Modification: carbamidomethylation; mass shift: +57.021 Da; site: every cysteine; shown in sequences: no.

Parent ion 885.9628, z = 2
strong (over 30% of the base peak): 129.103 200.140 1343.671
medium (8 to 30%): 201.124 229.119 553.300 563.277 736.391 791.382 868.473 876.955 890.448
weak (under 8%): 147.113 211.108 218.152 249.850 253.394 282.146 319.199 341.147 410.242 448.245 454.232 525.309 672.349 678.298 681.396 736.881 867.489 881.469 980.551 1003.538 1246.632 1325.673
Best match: EVAKPNELVLDDETAK
Probability correct: 0.99
Modified residues: none | Molecular formula: C76H127N19O29 | Calculated monoisotopic mass: 1769.9047 Da | Explained intensity: 94% | Cleavages seen: 13 of 15 | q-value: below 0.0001 | Neutral mass: 1769.911 Da
Fragment assignments:
* 129.10 = y1-H2O
* 147.11 = y1
* 200.14 = y2-H2O
* 201.12 = a2
* 211.11 = b2-H2O
* 218.15 = y2
* 229.12 = b2
* 282.15 = b3-H2O
* 319.20 = y3
* 341.15 = internal PNE
* 410.24 = b4-H2O
* 448.25 = y4
* 454.23 = internal PNEL
* 525.31 = b5
* 553.30 = internal PNELV
* 563.28 = y5
* 672.35 = y12^2
* 678.30 = y6
* 736.39 = y13^2
* 791.38 = y7
* 876.96 = prec-H2O^2
* 881.47 = b8
* 890.45 = y8
* 980.55 = b9
* 1003.54 = y9
* 1246.63 = y11
* 1325.67 = y12-H2O
* 1343.67 = y12

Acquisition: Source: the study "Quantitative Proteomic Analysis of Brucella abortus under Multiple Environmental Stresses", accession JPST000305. The material is from Brucella abortus. Experimental condition: strain: 104-M; material: cells. The enzyme used for digestion was trypsin. The measurements were made on Q Exactive.